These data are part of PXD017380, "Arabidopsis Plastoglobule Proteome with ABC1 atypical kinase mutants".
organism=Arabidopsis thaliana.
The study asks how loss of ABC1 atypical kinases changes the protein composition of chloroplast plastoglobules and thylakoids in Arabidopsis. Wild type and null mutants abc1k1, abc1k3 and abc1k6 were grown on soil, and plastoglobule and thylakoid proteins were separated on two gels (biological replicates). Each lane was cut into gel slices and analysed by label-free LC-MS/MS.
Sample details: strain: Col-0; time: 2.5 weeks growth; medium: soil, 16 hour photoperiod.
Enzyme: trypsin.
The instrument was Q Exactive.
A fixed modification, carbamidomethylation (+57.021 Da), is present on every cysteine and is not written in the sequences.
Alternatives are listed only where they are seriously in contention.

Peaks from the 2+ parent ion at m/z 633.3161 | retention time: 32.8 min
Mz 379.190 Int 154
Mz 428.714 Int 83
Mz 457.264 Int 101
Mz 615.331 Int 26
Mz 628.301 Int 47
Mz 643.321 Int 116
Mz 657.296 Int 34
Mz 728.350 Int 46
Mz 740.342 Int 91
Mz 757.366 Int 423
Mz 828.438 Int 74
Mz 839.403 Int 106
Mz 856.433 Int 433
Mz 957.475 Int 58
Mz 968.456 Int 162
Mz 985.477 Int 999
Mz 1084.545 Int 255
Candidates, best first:
  KAEQWNVEVY - 99%
Mods: none | Calculated monoisotopic mass: 1264.6088 Da | Cleavages seen: 5 of 9 | Residues whose order the peaks leave open: K1-W5
Explained peaks:
| m/z | ion |
|---|---|
| 379.190 | b(6)^2 |
| 615.331 | a(5) |
| 643.321 | b(5) |
| 740.342 | b(6)-NH3 |
| 757.366 | b(6) |
| 828.438 | a(7) |
| 839.403 | b(7)-NH3 |
| 856.433 | b(7) |
| 957.475 | a(8) |
| 968.456 | b(8)-NH3 |
| 985.477 | b(8) |
| 1084.545 | b(9) |